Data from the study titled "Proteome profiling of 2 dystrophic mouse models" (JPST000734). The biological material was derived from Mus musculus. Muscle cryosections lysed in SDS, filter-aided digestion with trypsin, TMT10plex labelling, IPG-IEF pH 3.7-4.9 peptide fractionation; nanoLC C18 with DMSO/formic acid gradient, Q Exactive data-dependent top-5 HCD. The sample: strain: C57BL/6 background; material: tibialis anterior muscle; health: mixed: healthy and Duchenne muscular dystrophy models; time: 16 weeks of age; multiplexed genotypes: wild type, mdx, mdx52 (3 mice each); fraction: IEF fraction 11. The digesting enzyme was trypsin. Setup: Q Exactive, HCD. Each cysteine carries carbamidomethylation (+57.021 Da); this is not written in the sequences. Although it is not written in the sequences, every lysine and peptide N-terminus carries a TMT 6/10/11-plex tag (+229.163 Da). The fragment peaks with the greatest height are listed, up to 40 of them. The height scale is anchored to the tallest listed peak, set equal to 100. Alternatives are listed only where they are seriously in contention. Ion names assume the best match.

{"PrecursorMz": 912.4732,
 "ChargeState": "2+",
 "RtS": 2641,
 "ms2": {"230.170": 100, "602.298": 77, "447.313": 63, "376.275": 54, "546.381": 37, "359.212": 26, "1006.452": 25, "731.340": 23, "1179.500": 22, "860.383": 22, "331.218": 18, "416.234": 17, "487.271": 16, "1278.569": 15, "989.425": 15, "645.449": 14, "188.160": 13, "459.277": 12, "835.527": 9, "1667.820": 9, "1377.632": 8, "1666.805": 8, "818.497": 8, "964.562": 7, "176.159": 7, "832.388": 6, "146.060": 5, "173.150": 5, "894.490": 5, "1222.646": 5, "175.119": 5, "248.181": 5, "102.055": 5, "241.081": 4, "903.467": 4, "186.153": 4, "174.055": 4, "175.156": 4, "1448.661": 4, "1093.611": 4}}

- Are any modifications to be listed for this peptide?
  Yes. To be listed: oxidation to kynurenine on W8.

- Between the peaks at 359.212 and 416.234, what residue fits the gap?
  Gap 57.022: glycine (G), residue mass 57.021.

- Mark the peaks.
  y(1)+ (376.275) | y(2)+ (447.313) | y(3)+ (546.381) | y(4)+ (645.449) | y(5)+ (835.527) | y(6)+ (964.562) | y(7)+ (1093.611) | y(8)+ (1222.646) | b(1)+ (359.212) | b(2)+ (416.234) | b(3)+ (487.271) | b(4)+ (602.298) | b(5)+ (731.340) | b(6)+ (860.383) | b(7)+ (989.425) | b(8)+ (1179.500) | b(9)+ (1278.569) | b(10)+ (1377.632) | b(11)+ (1448.661) | y(5)-NH3+ (818.497) | a(1)+ (331.218) | a(3)+ (459.277) | a(6)+ (832.388) | p-H2O++ (903.467) | E immonium (102.055) | tag ion (230.170)

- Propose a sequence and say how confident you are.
  1) EGADEEEW(+3.99)VVAK, 0.90

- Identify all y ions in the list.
  y1, y2, y3, y4, y5, y6, y7 and y8.